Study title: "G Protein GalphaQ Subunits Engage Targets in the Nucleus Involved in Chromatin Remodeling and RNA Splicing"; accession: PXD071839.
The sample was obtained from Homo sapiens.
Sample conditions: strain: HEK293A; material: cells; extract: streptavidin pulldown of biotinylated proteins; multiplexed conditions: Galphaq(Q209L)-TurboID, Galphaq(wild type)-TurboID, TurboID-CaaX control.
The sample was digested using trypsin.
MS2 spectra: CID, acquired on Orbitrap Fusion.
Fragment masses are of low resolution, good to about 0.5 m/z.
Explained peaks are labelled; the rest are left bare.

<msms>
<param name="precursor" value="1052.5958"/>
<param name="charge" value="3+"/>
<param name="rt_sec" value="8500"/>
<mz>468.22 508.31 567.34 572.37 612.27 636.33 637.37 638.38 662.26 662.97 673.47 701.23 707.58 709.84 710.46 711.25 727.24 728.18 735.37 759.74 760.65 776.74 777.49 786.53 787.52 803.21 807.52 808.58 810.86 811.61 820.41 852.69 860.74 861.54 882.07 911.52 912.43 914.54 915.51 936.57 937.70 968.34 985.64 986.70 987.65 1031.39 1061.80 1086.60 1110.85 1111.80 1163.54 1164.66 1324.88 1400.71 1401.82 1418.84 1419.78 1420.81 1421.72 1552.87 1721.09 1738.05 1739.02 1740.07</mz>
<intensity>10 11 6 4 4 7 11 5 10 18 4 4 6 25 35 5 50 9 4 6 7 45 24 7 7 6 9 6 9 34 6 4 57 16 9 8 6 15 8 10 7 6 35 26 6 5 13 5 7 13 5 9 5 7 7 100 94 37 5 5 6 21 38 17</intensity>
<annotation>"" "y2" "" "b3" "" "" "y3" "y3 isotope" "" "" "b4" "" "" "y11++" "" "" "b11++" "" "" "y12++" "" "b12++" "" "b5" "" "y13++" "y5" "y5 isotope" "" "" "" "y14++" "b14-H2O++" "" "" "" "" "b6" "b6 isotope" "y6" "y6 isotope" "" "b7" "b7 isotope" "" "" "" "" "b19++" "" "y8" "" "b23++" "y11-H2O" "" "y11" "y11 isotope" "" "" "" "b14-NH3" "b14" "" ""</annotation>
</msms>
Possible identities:
- [+304.2071]-PGLTIQAPQLEVSVPSANIEGLEGK[+304.2071]: very high
Chemical formula: C128[13C]14H237N31[15N]4O44
Theoretical neutral mass: 3154.7735 Da
Protein match: Neuroblast differentiation-associated protein AHNAK (AHNAK, Q09666)
Taxon: Homo sapiens